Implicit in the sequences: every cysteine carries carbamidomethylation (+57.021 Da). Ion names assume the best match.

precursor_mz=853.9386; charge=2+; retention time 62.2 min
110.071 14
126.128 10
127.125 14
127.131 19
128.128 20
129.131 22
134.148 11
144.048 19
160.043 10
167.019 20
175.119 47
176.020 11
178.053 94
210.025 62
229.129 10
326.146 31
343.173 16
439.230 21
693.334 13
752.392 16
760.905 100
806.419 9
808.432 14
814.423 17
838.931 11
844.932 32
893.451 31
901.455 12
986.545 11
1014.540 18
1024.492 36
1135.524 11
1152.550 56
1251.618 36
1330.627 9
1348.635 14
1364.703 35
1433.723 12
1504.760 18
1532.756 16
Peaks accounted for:
mz,ion
175.119,y1
229.129,y2-NH3
326.146,b3-NH3
343.173,b3
439.230,b4-NH3
693.334,y6
752.392,y13-NH3 2+
760.905,y13 2+
806.419,y7
814.423,b7
844.932,p-H2O 2+
893.451,y8
901.455,b8
986.545,a9
1014.540,b9
1024.492,y9
1135.524,y10-NH3
1152.550,y10
1251.618,y11
1330.627,b12-H2O
1348.635,b12
1364.703,y12
1504.760,a14
1532.756,b14
Best hit: ADRLVQMSICSSLAR (confidence 99%)
PTMs: only the fixed ones
Elemental formula: C69H123N23O23S2
Calculated monoisotopic mass: 1705.8604 Da
Intensity explained: 63%
Bonds covered: 10 of 14
Protein: 3'(2'),5'-bisphosphate nucleotidase 1 (Bpnt1, Q9Z0S1)
Organism: Mus musculus
Residues whose order the peaks leave open: A1-D2, C10-S12, L13-A14

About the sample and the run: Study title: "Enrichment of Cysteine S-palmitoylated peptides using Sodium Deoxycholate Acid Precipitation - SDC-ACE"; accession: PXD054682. The study covers Acyrthosiphon pisum and Mus musculus. Experimental condition: material: tissue membrane protein fraction (pooled TMT mix of six tissues); tmt channels: kidney, heart, brain, liver, brown adipose tissue, white adipose tissue (2 replicates each), tissue mixture; extract: SDC-ACE enriched de-palmitoylated peptides; method: TMTpro labelling, high pH RP fractionation, Orbitrap Exploris 480, HCD; fraction: high pH fraction 01. Protease for the digest: trypsin. How were the ions fragmented? By HCD.